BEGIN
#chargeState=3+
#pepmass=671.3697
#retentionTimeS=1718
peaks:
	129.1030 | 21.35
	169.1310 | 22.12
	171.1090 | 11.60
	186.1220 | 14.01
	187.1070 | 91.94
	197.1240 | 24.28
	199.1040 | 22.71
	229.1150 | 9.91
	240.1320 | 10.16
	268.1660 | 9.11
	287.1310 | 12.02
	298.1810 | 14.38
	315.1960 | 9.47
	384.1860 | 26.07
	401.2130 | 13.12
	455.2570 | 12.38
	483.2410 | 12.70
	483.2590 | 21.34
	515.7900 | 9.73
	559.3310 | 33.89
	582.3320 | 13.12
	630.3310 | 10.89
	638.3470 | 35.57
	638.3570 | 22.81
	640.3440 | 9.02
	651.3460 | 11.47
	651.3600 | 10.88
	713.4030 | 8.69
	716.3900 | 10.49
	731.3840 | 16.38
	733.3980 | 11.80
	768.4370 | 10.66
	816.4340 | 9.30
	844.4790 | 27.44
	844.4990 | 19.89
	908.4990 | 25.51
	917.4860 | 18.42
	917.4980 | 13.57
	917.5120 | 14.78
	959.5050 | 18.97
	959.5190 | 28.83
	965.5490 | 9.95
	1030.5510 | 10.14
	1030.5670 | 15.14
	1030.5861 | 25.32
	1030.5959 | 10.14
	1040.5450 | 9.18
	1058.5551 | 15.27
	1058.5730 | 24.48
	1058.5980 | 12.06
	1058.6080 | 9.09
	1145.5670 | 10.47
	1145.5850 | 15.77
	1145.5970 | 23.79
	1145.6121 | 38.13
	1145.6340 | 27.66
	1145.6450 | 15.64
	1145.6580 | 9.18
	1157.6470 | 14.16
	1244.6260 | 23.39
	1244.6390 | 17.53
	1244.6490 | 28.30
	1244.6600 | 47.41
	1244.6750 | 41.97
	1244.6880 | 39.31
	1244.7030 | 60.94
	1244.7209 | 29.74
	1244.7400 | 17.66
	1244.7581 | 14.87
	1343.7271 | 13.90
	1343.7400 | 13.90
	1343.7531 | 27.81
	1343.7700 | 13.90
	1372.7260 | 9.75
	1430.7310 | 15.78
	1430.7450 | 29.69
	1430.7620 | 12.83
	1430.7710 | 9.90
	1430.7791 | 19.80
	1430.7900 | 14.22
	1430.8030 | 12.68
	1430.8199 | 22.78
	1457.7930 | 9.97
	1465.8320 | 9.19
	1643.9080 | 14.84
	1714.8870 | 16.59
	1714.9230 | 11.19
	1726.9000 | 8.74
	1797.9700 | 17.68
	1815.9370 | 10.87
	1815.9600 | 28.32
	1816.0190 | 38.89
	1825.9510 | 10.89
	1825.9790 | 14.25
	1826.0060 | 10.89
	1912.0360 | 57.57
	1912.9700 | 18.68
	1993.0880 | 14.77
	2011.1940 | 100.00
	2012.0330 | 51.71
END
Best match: VPTANVSVVDLTCRLEKPA (prob. 99%)
Elemental formula: C87H150N24O28S; Calculated monoisotopic mass: 2011.0772 Da; Precursor error: +5.0 ppm; Matched intensity: 29%; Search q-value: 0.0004; Neutral mass: 2011.087 Da
Identified fragments:
169.13: a2+
187.11: y2+
197.12: b2+
287.13: internal-TAN
298.18: b3+
315.20: y3+
384.19: internal-PTAN
455.26: a5+
483.26: b5+
515.79: y9++
582.33: b6+
638.35: y18+++
651.35: b7-H2O+
768.44: b8+
816.43: y7+
908.50: y17++
917.49: y8+
1030.57: y9+
1145.60: y10+
1244.66: y11+
1343.74: y12+
1430.77: y13+
1643.91: y15+
1714.92: y16+
1797.97: y17-H2O+
1815.96: y17+
1825.98: b17+
1912.97: y18+

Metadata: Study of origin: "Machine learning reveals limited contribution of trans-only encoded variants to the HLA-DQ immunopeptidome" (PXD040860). The sample was obtained from Homo sapiens. Conditions of this sample: run type: fraction series; strain: IHW09060; material: HLA-homozygous B lymphoblastoid cells; medium: RPMI with 15% fetal bovine serum and sodium pyruvate; extract: HLA-DQ-bound peptides (SPVL3 antibody affinity eluate); fraction: RP-HPLC fraction 23. Proteolytic digestion was not part of the sample preparation. Source instrument: TripleTOF 5600.